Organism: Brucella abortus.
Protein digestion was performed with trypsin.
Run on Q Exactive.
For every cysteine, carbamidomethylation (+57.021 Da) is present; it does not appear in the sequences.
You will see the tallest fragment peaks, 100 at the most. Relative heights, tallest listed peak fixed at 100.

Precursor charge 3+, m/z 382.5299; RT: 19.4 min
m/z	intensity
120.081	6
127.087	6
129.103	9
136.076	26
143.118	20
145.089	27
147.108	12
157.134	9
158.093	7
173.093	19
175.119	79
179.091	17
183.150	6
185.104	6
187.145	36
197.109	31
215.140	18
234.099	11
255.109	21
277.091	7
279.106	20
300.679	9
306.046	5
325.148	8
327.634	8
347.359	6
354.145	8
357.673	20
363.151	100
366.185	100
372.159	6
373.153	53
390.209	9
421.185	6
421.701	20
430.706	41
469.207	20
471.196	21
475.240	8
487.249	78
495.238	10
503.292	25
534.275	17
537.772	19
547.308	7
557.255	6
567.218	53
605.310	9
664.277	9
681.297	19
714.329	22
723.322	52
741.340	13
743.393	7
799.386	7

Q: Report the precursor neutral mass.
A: Using (m/z − 1.00728) × 3, the mass is 1144.568 Da.

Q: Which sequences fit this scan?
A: ATIEPMRGDR
Estimated confidence: 99%

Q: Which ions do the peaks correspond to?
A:
* 158.093 = y1-NH3
* 173.093 = b2
* 175.119 = y1
* 357.673 = y6-NH3²⁺
* 366.185 = y6²⁺
* 421.701 = y7-H2O²⁺
* 430.706 = y7²⁺
* 487.249 = y8²⁺
* 537.772 = y9²⁺
* 557.255 = int. PMRGD
* 714.329 = y6-NH3

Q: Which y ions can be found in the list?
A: y1, y6, y7, y8 and y9.

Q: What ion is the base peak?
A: You are looking at y6²⁺ at m/z 366.185, which corresponds to the last 6 residues (PMRGDR), charge 2+.

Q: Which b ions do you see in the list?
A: b2.